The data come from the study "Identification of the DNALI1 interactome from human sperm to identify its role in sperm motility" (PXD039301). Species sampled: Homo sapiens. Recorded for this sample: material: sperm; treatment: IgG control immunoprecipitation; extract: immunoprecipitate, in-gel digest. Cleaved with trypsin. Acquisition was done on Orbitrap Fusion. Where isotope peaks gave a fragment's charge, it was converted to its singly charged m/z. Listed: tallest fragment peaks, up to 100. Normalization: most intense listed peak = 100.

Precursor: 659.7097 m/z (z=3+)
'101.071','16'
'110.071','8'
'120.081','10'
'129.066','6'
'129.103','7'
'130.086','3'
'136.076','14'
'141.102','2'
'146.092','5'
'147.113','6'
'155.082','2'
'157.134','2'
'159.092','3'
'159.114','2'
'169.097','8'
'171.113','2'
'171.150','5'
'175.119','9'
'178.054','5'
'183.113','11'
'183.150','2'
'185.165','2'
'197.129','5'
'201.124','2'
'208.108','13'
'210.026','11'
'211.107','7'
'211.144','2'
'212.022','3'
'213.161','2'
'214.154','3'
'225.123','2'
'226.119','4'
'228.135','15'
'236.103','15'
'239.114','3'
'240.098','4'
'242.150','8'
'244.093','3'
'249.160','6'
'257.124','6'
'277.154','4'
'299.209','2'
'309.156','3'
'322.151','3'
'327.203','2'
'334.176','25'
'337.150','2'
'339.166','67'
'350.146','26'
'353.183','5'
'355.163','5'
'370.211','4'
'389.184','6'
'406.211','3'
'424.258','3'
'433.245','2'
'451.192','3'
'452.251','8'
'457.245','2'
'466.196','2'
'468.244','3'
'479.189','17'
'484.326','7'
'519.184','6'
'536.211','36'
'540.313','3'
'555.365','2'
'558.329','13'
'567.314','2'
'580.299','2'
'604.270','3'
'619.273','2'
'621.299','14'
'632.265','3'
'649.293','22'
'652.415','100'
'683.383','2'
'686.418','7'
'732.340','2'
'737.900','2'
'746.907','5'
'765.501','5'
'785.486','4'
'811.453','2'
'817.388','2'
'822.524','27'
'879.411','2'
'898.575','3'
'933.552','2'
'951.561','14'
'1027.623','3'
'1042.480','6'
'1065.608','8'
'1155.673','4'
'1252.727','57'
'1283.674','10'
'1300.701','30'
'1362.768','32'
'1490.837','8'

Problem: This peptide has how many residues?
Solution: Number of residues: 19.

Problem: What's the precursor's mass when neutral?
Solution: From (m/z − 1.00728) × 3 we get 1976.107 Da.

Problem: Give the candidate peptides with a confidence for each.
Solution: QVQLQQPGAELVKPGASVK
Assignment confidence: confident, 99%

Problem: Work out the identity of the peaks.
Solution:
m/z 339.17: b3-NH3
m/z 1252.73: y13
m/z 1362.77: y14-H2O
m/z 101.07: a1
m/z 228.14: b2
m/z 558.33: y6
m/z 1490.84: y15-H2O
m/z 452.25: b4-NH3
m/z 211.11: b2-NH3
m/z 129.10: y1-H2O
m/z 686.42: y7
m/z 147.11: y1
m/z 355.16: internal-PGAE
m/z 785.49: y8
m/z 1155.67: y12
m/z 370.21: internal-QLQ
m/z 226.12: internal-PGA
m/z 898.58: y9
m/z 468.24: internal-PGAEL
m/z 130.09: y1-NH3
m/z 1027.62: y10
m/z 540.31: y6-H2O
m/z 567.31: internal-PGAELV

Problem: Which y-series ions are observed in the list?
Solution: y1, y6, y7, y8, y9, y10, y12 and y13.

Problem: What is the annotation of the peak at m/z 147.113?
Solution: What appears at m/z 147.113 is y1, namely the last residue (K), charge 1+.

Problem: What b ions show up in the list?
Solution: b2.

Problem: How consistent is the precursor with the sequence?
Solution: The computed m/z is 659.7091; the error is therefore +0.9 ppm.